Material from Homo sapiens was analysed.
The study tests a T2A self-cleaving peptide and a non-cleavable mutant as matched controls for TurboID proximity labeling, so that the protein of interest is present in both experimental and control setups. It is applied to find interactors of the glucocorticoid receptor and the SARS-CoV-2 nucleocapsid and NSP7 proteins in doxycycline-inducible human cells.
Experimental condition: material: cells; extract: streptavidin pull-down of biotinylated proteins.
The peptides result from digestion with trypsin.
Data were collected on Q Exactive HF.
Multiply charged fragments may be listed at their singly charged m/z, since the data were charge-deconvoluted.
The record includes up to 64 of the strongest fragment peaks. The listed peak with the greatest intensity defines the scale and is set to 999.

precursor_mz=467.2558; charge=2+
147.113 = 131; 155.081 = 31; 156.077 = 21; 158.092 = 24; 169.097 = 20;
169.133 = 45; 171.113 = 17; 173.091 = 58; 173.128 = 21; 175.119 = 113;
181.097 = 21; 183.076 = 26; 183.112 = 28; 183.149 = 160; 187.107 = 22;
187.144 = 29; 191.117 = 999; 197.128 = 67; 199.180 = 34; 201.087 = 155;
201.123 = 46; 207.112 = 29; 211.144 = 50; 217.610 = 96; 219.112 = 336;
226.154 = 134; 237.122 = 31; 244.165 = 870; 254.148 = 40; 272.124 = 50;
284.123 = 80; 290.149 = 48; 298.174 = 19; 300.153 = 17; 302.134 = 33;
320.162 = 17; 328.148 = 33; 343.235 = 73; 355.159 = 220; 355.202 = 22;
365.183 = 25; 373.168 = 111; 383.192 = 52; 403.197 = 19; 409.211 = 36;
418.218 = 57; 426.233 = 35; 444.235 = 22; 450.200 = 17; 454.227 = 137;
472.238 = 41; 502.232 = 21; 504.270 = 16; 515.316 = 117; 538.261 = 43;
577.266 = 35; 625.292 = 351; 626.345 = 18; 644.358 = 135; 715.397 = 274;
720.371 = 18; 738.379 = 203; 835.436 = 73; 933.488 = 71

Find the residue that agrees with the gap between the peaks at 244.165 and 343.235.
The gap comes to 99.070. The residue that fits is valine (V), residue mass 99.068.

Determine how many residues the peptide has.
Residues: 9.

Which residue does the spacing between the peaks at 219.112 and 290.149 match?
The residue matching the gap of 71.037 is alanine (A), residue mass 71.037.

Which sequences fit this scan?
#1 AFAEATVPK (prob. 99%)

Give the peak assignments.
m/z 191.117: a2
m/z 244.165: y2
m/z 219.112: b2
m/z 715.397: y7
m/z 201.087: internal AE
m/z 644.358: y6
m/z 226.154: y2-H2O
m/z 147.113: y1
m/z 515.316: y5
m/z 284.123: internal EAT-H2O
m/z 343.235: y3
m/z 197.128: internal VP
m/z 173.091: internal AT
m/z 272.124: internal AEA
m/z 290.149: b3
m/z 201.123: internal TV
m/z 169.133: internal VP-CO
m/z 302.134: internal EAT
m/z 155.081: internal AT-H2O
m/z 183.112: internal TV-H2O
m/z 183.076: internal AE-H2O
m/z 173.128: internal TV-CO
m/z 298.174: internal TVP
m/z 626.345: y6-H2O

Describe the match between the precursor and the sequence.
Theoretical m/z 467.2556; mass error +0.3 ppm.

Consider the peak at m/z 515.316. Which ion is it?
m/z 515.316 is identified as y5, representing the last 5 residues (ATVPK), charge 1+.

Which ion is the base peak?
For m/z 191.117, the assignment is a2: the first 2 residues (AF), charge 1+, minus CO.